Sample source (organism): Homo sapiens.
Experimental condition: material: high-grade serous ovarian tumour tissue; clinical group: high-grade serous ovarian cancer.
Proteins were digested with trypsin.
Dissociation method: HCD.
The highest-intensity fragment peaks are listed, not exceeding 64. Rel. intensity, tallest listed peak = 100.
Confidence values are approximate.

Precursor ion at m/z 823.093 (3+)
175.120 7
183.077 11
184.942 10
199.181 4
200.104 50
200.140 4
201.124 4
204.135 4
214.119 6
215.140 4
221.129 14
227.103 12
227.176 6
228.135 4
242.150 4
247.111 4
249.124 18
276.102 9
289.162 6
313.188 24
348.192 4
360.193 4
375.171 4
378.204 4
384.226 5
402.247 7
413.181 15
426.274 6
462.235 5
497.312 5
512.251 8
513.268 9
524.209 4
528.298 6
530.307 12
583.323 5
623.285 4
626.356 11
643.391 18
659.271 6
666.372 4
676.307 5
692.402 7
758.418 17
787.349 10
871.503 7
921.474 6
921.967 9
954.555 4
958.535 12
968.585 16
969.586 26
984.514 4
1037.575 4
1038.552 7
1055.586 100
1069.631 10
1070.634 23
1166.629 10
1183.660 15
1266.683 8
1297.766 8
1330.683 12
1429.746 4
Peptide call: AQILAEPEWVM(ox)QPSIDIQLNR [99%]
PTMs: oxidation on M11 | Theoretical neutral mass: 2466.2577 Da | Explained intensity: 65% | Bonds covered: 16 of 20 | Protein match: Matrix-remodeling-associated protein 5 (MXRA5, Q9NR99) | Protein positions: 423-443
Marked peaks: 1055.586 -> y9+, 200.104 -> b2+, 313.188 -> b3+, 643.391 -> y5+, 758.418 -> y6+, 413.181 -> int PEW, 1330.683 -> y11+, 530.307 -> y4+, 958.535 -> y8+, 227.103 -> int EP, 626.356 -> b6+, 183.077 -> b2-NH3+, 1166.629 -> y10-NH3+, 787.349 -> int PEWVM(ox)Q, 276.102 -> int M(ox)Q, 512.251 -> int PEWV, 1266.683 -> y11-CH4SO+, 402.247 -> y3+, 175.120 -> y1+, 871.503 -> y7+, 1038.552 -> y9-NH3+, 921.474 -> y15++, 289.162 -> y2+, 426.274 -> b4+, 227.176 -> int IL, 528.298 -> y9++, 583.323 -> y10-H2O++, 497.312 -> b5+, 228.135 -> int LN, 1429.746 -> y12+, 199.181 -> int IL-CO, 200.140 -> int LN-CO, 375.171 -> int VM(ox)Q, 242.150 -> int QI, 1037.575 -> y9-H2O+, 247.111 -> int VM(ox), 201.124 -> int SI